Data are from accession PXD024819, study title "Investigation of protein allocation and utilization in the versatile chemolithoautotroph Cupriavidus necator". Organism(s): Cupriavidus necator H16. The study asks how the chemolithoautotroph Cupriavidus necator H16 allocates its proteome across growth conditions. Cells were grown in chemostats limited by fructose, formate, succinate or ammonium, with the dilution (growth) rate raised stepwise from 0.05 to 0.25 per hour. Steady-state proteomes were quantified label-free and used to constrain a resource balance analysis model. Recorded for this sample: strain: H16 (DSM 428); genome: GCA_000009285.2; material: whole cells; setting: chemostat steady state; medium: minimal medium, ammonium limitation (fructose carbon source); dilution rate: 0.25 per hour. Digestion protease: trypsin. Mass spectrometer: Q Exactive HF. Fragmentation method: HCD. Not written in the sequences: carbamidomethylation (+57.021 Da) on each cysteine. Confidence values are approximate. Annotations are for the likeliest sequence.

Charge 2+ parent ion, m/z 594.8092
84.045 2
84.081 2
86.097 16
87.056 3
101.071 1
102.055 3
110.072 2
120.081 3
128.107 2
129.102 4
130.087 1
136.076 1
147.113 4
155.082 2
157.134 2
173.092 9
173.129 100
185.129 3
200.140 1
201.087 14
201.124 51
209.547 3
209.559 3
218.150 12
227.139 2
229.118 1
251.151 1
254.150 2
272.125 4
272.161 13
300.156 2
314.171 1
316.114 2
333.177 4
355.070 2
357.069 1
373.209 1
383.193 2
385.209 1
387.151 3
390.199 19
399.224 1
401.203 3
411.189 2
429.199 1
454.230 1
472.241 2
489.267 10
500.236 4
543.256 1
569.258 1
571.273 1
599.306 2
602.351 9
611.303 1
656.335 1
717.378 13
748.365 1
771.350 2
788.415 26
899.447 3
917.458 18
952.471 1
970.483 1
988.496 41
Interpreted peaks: 147.113 y1 +K | 218.150 y2 +A | 333.177 y3 +D | 390.199 y4 +G | 489.267 y5 +V | 602.351 y6 +L | 717.378 y7 +D | 788.415 y8 +A | 917.458 y9 +E | 988.496 y10 +A | 201.124 b2 +SL | 272.161 b3 +A | 401.203 b4 +E | 472.241 b5 +A | 129.102 y1-H2O | 130.087 y1-NH3 | 200.140 y2-H2O | 899.447 y9-H2O | 970.483 y10-H2O | 254.150 b3-H2O | 383.193 b4-H2O | 454.230 b5-H2O | 569.258 b6-H2O | 173.129 a2 | 373.209 a4 | 157.134 LA-CO internal | 173.092 AE-CO internal | 185.129 LA internal | 201.087 AE internal | 229.118 DL internal | 272.125 AEA internal | 300.156 ADL internal | 314.171 LAE internal | 316.114 EAD internal | 385.209 LAEA internal | 387.151 AEAD internal | 399.224 ADLV internal | 429.199 EADL internal | 84.045 E-H2O immonium | 84.081 K-NH3 immonium | 86.097 L/I immonium | 102.055 E immonium
Match: SLAEADLVGDAK
Confidence in the match: 99%
Other contenders: none
Precursor mass error: +0.4 ppm | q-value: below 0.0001 | Protein: Phosphoglycerate kinase (pgk, A0A367PF29) | Position in protein: 253-264 | Taxon: Cupriavidus necator | Measured neutral mass: 1187.604 Da | Order not fixed by the main ion series: S1-L2